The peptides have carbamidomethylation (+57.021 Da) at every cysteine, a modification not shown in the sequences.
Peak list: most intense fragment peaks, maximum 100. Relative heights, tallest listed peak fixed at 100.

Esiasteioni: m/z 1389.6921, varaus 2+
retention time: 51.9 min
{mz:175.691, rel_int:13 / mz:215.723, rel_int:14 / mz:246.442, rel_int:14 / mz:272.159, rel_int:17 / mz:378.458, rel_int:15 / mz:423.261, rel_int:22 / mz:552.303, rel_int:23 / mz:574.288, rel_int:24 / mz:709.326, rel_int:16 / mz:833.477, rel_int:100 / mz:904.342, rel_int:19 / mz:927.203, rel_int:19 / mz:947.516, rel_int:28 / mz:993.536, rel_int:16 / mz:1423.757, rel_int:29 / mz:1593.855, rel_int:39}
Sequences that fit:
1) AGQDSNGTAALQAGIFDITNPALEYIK	60%
Peak labels: 423.261: y3; 552.303: y4; 574.288: int PALEY; 833.477: y7; 947.516: y8; 1423.757: y12; 1593.855: y14

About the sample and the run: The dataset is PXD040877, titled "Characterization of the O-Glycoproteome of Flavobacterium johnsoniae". The analysed material came from Flavobacterium johnsoniae UW101. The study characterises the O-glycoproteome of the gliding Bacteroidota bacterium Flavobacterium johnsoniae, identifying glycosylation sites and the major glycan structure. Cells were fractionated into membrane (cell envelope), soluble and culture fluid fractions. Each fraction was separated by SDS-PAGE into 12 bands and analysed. Sample conditions: strain: UW101; extract: SDS-PAGE gel bands, trypsin digest. The proteins were cleaved with trypsin. Instrument = Orbitrap Fusion Lumos.